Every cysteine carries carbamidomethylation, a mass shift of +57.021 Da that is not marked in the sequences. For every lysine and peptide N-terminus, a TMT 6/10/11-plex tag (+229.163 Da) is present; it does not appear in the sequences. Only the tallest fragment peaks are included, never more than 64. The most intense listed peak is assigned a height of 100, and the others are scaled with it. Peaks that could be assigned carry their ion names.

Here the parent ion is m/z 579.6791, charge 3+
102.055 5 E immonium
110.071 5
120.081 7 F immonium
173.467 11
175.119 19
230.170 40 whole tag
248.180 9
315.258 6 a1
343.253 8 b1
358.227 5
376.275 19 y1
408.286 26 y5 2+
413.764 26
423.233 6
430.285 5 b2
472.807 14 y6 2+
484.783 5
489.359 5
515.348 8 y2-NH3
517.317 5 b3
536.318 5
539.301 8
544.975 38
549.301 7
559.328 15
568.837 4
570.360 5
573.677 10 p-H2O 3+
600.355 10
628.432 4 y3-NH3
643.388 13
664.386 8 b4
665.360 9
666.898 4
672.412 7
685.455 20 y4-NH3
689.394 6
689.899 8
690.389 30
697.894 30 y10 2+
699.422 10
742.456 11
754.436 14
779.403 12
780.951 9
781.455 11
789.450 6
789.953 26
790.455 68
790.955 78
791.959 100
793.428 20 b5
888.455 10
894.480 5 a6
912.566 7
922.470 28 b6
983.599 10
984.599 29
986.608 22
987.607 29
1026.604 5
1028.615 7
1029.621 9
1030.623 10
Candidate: ISSFEELGLRK
Certainty: 99%
Could also be: nothing close
Molecular formula: C73[13C]8H135N17[15N]2O22 | Calculated monoisotopic mass: 1736.0238 Da | Bond coverage: 7 of 10 | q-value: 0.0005 | Measured neutral mass: 1736.015 Da | Order not fixed by the main ion series: L7-R10

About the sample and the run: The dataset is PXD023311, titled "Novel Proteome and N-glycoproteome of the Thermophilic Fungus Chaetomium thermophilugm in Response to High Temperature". The biological source of the sample is Thermochaetoides thermophila. Mycelium ground in liquid nitrogen, phenol extraction, trypsin digestion, TMT-10plex labelling, high-pH reversed-phase fractionation; HILIC glycopeptide enrichment with PNGase F deglycosylation; nanoLC-MS/MS data-dependent acquisition on Orbitrap. Conditions of this sample: strain: CGMCC 3.17990; material: mycelium; medium: CCM medium; time: 3 days growth; temperature: 30, 50 and 55 °C mixed in one TMT set; fraction: 18. Digested with trypsin. Spectra from Q Exactive Plus, fragmentation method HCD.